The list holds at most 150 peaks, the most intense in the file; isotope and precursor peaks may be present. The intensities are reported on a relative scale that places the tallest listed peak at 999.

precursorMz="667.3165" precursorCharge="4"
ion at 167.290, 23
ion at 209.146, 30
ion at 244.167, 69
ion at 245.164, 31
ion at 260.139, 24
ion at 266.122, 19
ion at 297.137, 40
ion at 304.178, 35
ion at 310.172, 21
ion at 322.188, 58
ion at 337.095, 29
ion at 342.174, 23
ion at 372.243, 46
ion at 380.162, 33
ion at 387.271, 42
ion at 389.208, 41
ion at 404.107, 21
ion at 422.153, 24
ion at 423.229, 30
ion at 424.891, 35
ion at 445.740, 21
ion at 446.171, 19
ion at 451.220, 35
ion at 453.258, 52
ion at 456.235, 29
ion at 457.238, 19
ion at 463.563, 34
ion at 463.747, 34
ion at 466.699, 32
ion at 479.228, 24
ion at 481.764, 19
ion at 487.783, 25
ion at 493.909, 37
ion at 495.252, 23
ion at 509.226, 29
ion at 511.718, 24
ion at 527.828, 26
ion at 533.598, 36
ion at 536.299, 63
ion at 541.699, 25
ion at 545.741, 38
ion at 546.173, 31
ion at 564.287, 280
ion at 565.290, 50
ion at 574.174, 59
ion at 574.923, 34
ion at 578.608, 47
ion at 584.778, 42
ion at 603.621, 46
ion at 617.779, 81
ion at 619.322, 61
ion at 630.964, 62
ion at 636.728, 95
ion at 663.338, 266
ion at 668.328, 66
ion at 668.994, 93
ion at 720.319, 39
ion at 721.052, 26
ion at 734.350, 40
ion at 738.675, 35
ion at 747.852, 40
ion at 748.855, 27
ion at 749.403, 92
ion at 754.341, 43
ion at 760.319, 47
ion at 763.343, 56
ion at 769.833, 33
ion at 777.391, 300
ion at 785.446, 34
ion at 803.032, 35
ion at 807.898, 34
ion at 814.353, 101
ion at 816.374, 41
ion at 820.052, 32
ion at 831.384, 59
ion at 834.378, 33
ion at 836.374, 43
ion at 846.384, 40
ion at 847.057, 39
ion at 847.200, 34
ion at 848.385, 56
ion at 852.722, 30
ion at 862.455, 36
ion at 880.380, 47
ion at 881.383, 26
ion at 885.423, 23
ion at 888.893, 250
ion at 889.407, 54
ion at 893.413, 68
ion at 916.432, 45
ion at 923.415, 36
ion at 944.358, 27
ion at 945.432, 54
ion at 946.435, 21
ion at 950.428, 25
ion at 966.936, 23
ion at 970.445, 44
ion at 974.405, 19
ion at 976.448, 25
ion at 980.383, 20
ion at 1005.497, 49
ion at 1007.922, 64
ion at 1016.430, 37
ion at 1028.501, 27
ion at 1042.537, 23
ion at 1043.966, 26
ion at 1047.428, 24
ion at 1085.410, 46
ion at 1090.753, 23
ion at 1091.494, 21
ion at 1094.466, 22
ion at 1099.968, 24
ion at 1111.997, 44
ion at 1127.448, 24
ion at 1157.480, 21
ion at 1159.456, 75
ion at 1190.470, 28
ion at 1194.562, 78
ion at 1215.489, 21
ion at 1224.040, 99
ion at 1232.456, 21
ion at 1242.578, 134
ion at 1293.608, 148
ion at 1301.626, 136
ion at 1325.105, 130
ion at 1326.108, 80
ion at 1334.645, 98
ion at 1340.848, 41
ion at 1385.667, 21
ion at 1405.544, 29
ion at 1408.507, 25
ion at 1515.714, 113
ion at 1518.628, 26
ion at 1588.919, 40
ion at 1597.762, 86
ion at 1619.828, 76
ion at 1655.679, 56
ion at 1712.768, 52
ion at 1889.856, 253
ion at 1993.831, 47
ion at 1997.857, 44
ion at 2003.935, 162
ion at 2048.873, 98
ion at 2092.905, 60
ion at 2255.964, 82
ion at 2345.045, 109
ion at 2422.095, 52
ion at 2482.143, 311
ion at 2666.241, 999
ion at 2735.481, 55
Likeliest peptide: LAHGGQVNLDM(ox)EDHRDEDFVKPK
Posterior probability: 90%
PTMs: oxidation on M11 | Elemental formula: C113H176N34O39S | Calculated mass: 2665.2555 Da | Mass error: -7.0 ppm | Share of listed intensity explained: 40% | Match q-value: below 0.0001 | Organism: Homo sapiens | Observed mass: 2665.237 Da | Stretches of unproven order: L1-A2, G5-Q6, M11-E12, D13-D16, E17-D18, F19-K21, P22-K23
Marked peaks: 2666.24 is parent | 2482.14 is y21 | 777.39 is b8 | 564.29 is b6 | 1889.86 is y15 | 888.89 is y14++ | 2003.94 is y16 | 2345.05 is y20 | 2048.87 is b18 | 749.40 is a8 | 1597.76 is y13-CH4SO | 244.17 is y2 | 831.38 is y13++ | 322.19 is b3 | 763.34 is y19+++ | 945.43 is y15++ | 565.29 is b6 M+1 | 1005.50 is b10 | 880.38 is y14-NH3++ | 836.37 is b15-H2O++ | 389.21 is b8++ | 1016.43 is b18-NH3++ | 862.46 is y7 | 304.18 is b3-H2O | 423.23 is y7-NH3++ | 342.17 is int(QVN) | 445.74 is b9++ | 1385.67 is y11 | 266.12 is int(AHG)

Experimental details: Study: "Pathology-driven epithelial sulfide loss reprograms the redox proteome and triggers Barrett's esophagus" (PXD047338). Organism of origin: Homo sapiens. Sample conditions: material: esophageal biopsy. The proteins underwent trypsin digestion. MS/MS acquired on timsTOF Pro 2.